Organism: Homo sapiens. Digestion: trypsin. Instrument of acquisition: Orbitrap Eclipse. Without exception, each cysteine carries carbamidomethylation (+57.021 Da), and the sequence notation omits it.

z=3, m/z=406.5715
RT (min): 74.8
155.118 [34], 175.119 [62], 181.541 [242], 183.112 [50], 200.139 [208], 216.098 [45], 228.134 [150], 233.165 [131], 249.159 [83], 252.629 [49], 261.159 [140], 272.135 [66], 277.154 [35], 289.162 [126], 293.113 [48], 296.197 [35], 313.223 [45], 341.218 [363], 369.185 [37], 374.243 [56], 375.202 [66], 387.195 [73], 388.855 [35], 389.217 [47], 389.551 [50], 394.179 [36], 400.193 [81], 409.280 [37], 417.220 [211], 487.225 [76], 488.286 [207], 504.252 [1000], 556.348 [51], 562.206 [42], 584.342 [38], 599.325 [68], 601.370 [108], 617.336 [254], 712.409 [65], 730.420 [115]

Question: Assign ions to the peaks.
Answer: y1 (175.119); a2 (200.139); internal SQ (216.098); b2 (228.134); internal LF-CO (233.165); y4++ (252.629); internal LF (261.159); y2-NH3 (272.135); y2 (289.162); a3 (313.223); b3 (341.218); internal LLF (374.243); y3-NH3 (400.193); y3 (417.220); y4-NH3 (487.225); b4 (488.286); y4 (504.252); b5-NH3 (584.342); y5-H2O (599.325); b5 (601.370); y5 (617.336); y6-H2O (712.409); y6 (730.420)

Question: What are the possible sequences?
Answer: NLLFLLSQNR
Confidence: very high, 99%

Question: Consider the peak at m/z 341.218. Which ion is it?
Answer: The signal at m/z 341.218 is annotated b3: the first 3 residues (NLL), charge 1+.